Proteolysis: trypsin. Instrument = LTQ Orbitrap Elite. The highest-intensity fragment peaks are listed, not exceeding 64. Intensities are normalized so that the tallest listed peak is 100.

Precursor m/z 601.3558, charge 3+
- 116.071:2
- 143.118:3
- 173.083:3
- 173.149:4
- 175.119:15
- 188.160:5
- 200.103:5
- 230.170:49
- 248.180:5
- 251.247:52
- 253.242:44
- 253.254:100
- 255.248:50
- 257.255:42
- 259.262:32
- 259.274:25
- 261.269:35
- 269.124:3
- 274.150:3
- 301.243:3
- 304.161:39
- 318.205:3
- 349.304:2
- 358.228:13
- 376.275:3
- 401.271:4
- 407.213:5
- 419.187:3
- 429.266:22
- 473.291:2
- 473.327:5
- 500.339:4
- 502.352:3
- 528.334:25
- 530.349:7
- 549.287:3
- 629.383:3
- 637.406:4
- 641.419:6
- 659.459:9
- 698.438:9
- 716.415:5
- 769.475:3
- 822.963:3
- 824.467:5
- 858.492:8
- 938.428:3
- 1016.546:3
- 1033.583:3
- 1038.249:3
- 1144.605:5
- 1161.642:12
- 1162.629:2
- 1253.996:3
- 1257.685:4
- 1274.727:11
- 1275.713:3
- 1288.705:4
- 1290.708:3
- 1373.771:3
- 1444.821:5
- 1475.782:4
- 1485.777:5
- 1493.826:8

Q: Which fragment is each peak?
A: 175.119 = y1+ | 304.161 = y2+ | 419.187 = y3+ | 1033.583 = y7+ | 1161.642 = y9+ | 1274.727 = y10+ | 1444.821 = y12+ | 358.228 = b1+ | 429.266 = b2+ | 528.334 = b3+ | 641.419 = b4+ | 698.438 = b5+ | 769.475 = b6+ | 858.492 = y5-NH3+ | 1144.605 = y9-NH3+ | 401.271 = a2+ | 500.339 = a3+ | 230.170 = intact tag

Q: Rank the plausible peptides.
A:
1. (tmt)-QAVLGASAVK(tmt)DER (99%)

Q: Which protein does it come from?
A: Nucleophosmin 1 (MGAL_10B087379, A0A8B6CK33), residues 50 to 62.

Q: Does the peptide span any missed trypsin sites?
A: missed=1; after K10.